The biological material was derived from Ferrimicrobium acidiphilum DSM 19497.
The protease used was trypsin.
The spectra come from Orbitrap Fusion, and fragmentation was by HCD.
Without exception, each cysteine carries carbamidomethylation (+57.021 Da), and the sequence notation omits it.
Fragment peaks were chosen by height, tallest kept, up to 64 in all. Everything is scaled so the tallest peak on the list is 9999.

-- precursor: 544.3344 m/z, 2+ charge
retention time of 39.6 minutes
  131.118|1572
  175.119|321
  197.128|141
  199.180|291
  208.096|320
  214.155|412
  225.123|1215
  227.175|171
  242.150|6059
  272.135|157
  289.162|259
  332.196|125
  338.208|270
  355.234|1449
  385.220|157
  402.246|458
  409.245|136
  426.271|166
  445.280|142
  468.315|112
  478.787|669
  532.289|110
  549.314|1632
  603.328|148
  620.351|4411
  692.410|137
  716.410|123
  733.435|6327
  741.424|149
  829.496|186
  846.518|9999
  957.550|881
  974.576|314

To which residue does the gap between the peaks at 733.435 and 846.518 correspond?
The residue matching the gap of 113.083 is leucine or isoleucine (L/I), residue mass 113.084.

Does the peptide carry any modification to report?
No, none.

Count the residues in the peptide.
The peptide has 9 residues.

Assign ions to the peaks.
175.119 is y1, 289.162 is y2, 402.246 is y3, 549.314 is y4, 620.351 is y5, 733.435 is y6, 846.518 is y7, 974.576 is y8, 242.150 is b2, 355.234 is b3, 468.315 is b4, 272.135 is y2-NH3, 385.220 is y3-NH3, 532.289 is y4-NH3, 603.328 is y5-NH3, 716.410 is y6-NH3, 829.496 is y7-NH3, 957.550 is y8-NH3, 225.123 is b2-NH3, 338.208 is b3-NH3, 214.155 is a2, 199.180 is int(II-CO), 227.175 is int(II), 332.196 is int(IAF), 426.271 is int(QIIA), 445.280 is int(IIAF)

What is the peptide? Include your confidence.
LQIIAFLNR
Estimated confidence: high
Could also be: none found